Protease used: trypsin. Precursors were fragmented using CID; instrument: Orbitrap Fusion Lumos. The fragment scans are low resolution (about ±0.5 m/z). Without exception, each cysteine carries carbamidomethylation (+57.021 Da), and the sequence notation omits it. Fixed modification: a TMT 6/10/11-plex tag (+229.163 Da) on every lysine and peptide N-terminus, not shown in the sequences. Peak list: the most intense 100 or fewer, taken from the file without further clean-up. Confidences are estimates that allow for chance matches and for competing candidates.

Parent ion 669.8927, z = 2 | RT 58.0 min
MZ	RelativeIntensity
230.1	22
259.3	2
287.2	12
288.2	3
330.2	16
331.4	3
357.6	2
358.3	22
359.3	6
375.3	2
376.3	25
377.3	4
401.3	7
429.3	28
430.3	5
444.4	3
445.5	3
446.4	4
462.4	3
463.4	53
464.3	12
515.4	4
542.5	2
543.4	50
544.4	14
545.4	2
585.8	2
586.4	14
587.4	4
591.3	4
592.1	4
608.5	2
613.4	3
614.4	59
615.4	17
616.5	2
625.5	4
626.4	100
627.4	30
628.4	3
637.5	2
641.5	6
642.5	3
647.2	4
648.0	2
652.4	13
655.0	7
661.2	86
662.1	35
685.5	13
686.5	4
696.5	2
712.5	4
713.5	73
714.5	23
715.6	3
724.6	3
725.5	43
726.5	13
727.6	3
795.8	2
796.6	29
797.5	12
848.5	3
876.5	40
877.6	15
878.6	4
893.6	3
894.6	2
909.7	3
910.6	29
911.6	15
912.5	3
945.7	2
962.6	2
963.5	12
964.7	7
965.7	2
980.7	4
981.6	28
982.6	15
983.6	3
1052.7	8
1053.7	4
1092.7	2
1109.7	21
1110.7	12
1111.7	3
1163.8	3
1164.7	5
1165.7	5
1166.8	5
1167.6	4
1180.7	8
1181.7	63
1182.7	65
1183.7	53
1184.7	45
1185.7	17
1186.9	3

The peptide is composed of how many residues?
9 amino acid residues.

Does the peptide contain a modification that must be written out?
Negative.

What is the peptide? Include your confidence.
GAANAVYSK (0.99)

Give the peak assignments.
376.3 y1, 463.4 y2, 626.4 y3, 725.5 y4, 796.6 y5, 910.6 y6, 981.6 y7, 1052.7 y8, 287.2 b1, 358.3 b2, 429.3 b3, 543.4 b4, 614.4 b5, 713.5 b6, 876.5 b7, 963.5 b8, 446.4 y2-NH3, 893.6 y6-NH3, 696.5 b6-NH3, 259.3 a1, 330.2 a2, 401.3 a3, 685.5 a6, 848.5 a7, 661.2 precursor-H2O++, 377.3 y1 iso1, 430.3 b3 iso1, 464.3 y2 iso1, 544.4 b4 iso1, 615.4 b5 iso1, 627.4 y3 iso1, 714.5 b6 iso1, 726.5 y4 iso1, 797.5 y5 iso1, 877.6 b7 iso1, 894.6 y6-NH3 iso1, 911.6 y6 iso1, 982.6 y7 iso1, 1053.7 y8 iso1

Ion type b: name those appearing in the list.
b1, b2, b3, b4, b5, b6, b7 and b8.

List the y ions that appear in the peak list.
y1, y2, y3, y4, y5, y6, y7 and y8.

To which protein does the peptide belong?
C-phycocyanin alpha subunit (cpcA1, P13530), residues 55 to 63; it is shared, with other genes numbering 1.

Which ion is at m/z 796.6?
m/z: 796.6 | Ion: y5 | Description: the last 5 residues (AVYSK), charge 1+